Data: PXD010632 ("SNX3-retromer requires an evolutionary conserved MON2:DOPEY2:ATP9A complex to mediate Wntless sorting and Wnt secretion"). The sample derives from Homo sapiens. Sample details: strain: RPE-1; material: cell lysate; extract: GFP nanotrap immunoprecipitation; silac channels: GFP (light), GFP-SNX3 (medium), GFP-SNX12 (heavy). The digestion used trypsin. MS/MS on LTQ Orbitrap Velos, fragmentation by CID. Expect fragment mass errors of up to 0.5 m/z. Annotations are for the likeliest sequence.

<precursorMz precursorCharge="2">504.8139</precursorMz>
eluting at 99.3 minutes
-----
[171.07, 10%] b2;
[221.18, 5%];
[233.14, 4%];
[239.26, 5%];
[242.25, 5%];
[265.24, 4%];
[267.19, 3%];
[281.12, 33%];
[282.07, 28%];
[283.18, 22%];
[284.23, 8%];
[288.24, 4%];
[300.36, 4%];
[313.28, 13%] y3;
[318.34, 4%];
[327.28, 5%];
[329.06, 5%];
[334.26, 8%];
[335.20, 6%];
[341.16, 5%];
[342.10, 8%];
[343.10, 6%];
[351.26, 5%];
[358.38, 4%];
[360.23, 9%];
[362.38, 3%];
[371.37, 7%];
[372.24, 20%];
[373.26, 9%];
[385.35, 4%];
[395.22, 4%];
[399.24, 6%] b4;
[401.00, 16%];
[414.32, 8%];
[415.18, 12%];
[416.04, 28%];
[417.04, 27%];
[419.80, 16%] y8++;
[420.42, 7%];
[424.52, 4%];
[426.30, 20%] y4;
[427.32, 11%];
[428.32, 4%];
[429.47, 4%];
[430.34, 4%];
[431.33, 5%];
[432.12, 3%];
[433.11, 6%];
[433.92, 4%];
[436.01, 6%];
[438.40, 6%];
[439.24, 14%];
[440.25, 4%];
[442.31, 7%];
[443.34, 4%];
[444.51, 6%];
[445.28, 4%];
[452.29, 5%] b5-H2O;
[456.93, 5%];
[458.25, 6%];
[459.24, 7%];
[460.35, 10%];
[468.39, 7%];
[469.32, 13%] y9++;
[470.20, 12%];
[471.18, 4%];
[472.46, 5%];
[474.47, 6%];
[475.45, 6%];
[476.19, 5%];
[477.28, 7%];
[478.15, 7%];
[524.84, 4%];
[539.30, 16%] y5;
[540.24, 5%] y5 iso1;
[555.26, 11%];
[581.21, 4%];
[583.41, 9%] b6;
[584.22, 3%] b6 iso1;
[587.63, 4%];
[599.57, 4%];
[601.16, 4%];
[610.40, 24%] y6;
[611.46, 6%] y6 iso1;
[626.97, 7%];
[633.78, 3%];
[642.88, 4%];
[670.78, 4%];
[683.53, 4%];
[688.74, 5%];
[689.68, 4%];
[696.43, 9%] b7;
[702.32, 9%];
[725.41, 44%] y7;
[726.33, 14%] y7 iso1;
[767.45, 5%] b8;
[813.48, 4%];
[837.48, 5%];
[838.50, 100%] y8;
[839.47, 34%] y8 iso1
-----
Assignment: AVLDALLASK[+8.0142] [0.99]
PTMs: a heavy SILAC label on K10; Formula: C39[13C]6H81N9[15N]2O14; Calculated mass: 1007.6106 Da; Precursor error: +2.6 ppm; Backbone bonds with an ion: 8 of 9; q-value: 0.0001; Taxon: Homo sapiens